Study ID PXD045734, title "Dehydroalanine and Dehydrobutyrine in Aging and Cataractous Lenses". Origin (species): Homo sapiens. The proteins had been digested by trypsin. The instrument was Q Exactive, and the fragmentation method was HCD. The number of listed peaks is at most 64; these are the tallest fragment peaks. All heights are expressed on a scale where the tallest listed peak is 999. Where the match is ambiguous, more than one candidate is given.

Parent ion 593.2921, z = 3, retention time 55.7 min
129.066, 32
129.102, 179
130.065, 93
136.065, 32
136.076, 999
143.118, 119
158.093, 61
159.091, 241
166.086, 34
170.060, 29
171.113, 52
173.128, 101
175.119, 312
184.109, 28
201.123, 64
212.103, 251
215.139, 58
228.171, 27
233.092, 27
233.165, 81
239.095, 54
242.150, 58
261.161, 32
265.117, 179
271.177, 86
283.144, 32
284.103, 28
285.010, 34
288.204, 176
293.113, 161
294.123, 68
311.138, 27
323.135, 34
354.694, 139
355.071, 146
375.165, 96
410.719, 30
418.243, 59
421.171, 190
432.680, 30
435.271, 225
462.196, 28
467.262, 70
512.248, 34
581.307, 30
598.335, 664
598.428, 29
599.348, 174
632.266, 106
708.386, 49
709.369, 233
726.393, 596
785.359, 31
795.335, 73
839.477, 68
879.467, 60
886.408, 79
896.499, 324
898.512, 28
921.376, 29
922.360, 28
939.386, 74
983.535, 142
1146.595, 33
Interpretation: YEQPNYSGLQYFLR (confidence 99%)
Modified residues: none | Molecular formula: C83H116N20O24 | Calculated monoisotopic mass: 1776.8471 Da | Precursor error: +4.1 ppm | Share of listed intensity explained: 74% | Source protein: Gamma-crystallin D (CRYGD, P07320) | Position in protein: 46-59 | Organism: Homo sapiens | Neutral mass: 1776.854 Da | Stretches of unproven order: Y1-E2, P4-N5
Ion assignments: 136.076 [Y immonium], 143.118 [GL-CO internal], 158.093 [y1-NH3], 171.113 [GL internal], 175.119 [y1], 184.109 [PN-CO internal], 212.103 [PN internal], 233.165 [FL-CO internal], 242.150 [LQ internal], 261.161 [FL internal], 265.117 [a2], 271.177 [y2-NH3], 283.144 [YF-CO internal], 288.204 [y2], 293.113 [b2], 311.138 [YF internal], 375.165 [PNY internal], 418.243 [y3-NH3], 421.171 [b3], 435.271 [y3], 462.196 [PNYS internal], 581.307 [y4-NH3], 598.335 [y4], 632.266 [b5], 709.369 [y5-NH3], 726.393 [y5], 795.335 [b6], 839.477 [y6], 879.467 [y7-NH3], 896.499 [y7], 921.376 [b8-H2O], 922.360 [b8-NH3], 939.386 [b8], 983.535 [y8], 1146.595 [y9]